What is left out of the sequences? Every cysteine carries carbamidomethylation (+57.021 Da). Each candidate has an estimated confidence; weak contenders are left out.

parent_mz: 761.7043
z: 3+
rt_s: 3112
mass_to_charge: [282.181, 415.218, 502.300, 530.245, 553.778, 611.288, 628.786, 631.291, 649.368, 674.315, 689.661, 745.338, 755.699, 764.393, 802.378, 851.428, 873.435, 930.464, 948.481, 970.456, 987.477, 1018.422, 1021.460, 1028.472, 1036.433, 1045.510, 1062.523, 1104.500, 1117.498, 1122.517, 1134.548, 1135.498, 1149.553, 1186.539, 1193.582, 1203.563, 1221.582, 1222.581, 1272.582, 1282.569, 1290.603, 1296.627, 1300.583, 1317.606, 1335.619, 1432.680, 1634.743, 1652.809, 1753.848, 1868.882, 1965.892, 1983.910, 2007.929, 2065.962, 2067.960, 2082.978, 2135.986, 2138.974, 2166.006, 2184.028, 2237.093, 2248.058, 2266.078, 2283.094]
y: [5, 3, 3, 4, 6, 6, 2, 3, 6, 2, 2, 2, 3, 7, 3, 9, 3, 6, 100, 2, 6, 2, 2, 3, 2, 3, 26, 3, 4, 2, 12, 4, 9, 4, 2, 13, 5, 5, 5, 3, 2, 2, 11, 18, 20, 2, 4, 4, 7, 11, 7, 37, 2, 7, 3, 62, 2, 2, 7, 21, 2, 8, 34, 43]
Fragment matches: 502.300 y4+ | 649.368 y5+ +F | 764.393 y6+ +D | 851.428 y7+ +S | 948.481 y8+ +P | 1062.523 y9+ +N | 1149.553 y10+ +S | 1296.627 y11+ +F | 1652.809 y14+ +NKN | 1753.848 y15+ +T | 1868.882 y16+ +D | 1983.910 y17+ +D | 2082.978 y18+ +V | 2184.028 y19+ +T | 415.218 b4+ | 530.245 b5+ +D | 631.291 b6+ +T | 745.338 b7+ +N | 873.435 b8+ +K | 987.477 b9+ +N | 1134.548 b10+ +F | 1221.582 b11+ +S | 611.288 b11++ | 1335.619 b12+ +N | 1432.680 b13+ +P | 1634.743 b15+ +SD | 930.464 y8-H2O+ | 1045.510 y9-NH3+ | 1965.892 y17-H2O+ | 2065.962 y18-NH3+ | 2166.006 y19-H2O+ | 282.181 b3-H2O+ | 970.456 b9-NH3+ | 1203.563 b11-H2O+ | 1317.606 b12-H2O+ | 1193.582 a11+ | 755.699 p-H2O+++ | 2283.094 p+ | 674.315 internal PSDFNL | 1222.581 b11+ M+1
Suggested sequence: VTVDDTNKNFSNPSDFNLQK
How sure: 99%
Mods: none
Precursor error: +4.2 ppm
Cleavages seen: 16 of 19
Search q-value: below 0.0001
Species: Flavobacterium johnsoniae
Stretches of unproven order: N17-K20

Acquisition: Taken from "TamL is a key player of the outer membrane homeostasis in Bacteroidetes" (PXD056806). Sample source (organism): Flavobacterium johnsoniae. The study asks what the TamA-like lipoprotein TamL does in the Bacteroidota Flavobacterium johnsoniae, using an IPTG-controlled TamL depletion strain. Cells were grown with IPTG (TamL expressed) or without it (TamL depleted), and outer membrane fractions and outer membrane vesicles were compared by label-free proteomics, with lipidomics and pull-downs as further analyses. For digestion, trypsin was used. The peptides were measured on timsTOF Pro.